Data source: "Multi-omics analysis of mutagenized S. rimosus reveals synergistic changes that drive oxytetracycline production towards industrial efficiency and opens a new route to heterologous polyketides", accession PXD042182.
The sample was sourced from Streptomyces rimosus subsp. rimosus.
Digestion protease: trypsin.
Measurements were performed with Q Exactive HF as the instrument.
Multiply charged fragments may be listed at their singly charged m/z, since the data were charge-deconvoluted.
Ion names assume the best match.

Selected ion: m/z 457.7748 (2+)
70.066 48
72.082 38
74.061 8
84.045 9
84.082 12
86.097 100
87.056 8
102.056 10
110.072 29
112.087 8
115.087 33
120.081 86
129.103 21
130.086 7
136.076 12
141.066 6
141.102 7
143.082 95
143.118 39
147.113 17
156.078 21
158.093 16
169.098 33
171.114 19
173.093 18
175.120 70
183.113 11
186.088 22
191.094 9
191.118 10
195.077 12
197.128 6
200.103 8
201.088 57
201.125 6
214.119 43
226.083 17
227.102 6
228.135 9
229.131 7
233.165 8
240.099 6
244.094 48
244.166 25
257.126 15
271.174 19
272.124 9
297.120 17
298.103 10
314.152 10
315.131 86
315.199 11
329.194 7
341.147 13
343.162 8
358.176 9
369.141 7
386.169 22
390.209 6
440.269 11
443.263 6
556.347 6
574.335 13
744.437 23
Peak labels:
ion	m/z
y1	175.12
y3	390.21
y5	574.34
y7	744.44
b2	171.11
b3	228.14
y1-NH3	158.09
a2	143.12
imm(Q-NH3)	84.05
imm(L/I)	86.10
imm(R-NH3)	112.09
Rank 1: GIGLAISQR, 98%
Modified residues: none
Molecular formula: C39H71N13O12
Mass error: +0.6 ppm
Intensity explained: 22%
Backbone bonds with an ion: 5 of 8
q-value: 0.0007
Species: Streptomyces rimosus